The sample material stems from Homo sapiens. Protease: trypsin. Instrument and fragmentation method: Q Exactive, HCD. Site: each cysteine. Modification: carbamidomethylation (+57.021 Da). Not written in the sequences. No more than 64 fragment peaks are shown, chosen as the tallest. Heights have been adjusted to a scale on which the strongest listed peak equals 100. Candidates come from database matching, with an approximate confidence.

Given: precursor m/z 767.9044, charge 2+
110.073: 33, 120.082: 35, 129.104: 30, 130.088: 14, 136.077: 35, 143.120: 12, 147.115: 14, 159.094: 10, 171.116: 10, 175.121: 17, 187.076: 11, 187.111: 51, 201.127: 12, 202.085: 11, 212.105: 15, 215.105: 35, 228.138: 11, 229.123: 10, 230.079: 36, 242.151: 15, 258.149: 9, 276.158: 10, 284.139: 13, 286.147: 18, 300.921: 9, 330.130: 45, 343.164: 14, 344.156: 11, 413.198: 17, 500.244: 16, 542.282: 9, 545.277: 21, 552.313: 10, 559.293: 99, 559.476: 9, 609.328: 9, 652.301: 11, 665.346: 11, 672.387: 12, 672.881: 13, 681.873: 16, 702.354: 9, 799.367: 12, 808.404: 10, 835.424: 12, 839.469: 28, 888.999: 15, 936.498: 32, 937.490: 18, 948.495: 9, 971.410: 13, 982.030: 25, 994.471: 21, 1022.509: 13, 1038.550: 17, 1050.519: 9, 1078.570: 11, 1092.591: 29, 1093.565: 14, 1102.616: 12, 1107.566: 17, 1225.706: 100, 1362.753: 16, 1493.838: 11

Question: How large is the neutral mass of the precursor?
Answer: By the relation M = (m/z − 1.00728) × 2, M is 1533.794 Da.

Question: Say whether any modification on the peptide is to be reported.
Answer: No.

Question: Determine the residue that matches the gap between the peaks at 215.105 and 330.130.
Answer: Difference 115.025, in line with aspartate (D) (residue mass 115.027).

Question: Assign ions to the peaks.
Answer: y1+ = 147.115, y2+ = 276.158, y4+ = 559.293, y5+ = 672.387, y6+ = 835.424, y7+ = 936.498, y9+ = 1092.591, b2+ = 215.105, b3+ = 330.130, b5+ = 500.244, y1-H2O+ = 129.104, y1-NH3+ = 130.088, y2-H2O+ = 258.149, a2+ = 187.111, imm. Y = 136.077, imm. W = 159.094

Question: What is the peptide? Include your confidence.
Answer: DVDLGVTYIPWEK
Match confidence: 99%

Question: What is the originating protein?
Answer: SR-related and CTD-associated factor 8 (SCAF8, Q9UPN6), residues 563 to 575.

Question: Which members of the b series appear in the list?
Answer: b2, b3 and b5.

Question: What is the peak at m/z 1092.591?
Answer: m/z: 1092.591 | Ion: y9+ | Description: the last 9 residues (GVTYIPWEK), charge 1+

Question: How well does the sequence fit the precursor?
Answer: Calculation gives m/z 767.8930, hence an error of +14.8 ppm.